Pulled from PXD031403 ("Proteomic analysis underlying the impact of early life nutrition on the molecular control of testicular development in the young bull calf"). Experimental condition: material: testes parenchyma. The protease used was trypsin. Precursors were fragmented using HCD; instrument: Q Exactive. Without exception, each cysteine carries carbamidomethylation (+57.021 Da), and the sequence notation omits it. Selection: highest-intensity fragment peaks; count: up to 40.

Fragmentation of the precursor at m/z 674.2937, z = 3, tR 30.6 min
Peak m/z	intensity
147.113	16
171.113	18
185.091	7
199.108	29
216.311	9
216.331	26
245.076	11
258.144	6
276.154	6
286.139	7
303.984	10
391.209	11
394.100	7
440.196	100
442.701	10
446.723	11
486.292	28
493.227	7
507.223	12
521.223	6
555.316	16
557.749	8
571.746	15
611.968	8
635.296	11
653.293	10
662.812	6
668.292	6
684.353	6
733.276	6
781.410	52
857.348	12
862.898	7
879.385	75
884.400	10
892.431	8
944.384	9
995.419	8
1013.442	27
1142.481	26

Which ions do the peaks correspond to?
147.113 y_1 +K, 276.154 y_2 +E, 486.292 y_4 +PL, 653.293 y_5 +S(ph), 879.385 y_7 +PE, 440.196 y_7²⁺, 199.108 b_2 +TP, 286.139 b_3 +S, 884.400 b_8, 442.701 b_8²⁺, 1013.442 b_9 +E, 507.223 b_9²⁺, 1142.481 b_10 +E, 571.746 b_10²⁺, 555.316 y_5-H3PO4, 684.353 y_6-H3PO4, 781.410 y_7-H3PO4, 391.209 y_7-H3PO4²⁺, 862.898 y_15-H3PO4²⁺, 171.113 a_2, 258.144 a_3, 668.292 precursor-H2O³⁺, 185.091 internal PS, 245.076 internal ED, 394.100 internal PES(ph), 733.276 internal PES(ph)PLE

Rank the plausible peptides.
1. TPSPKEEDEEPES(ph)PLEK | 99%

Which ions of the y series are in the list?
y1, y2, y4, y5 and y7.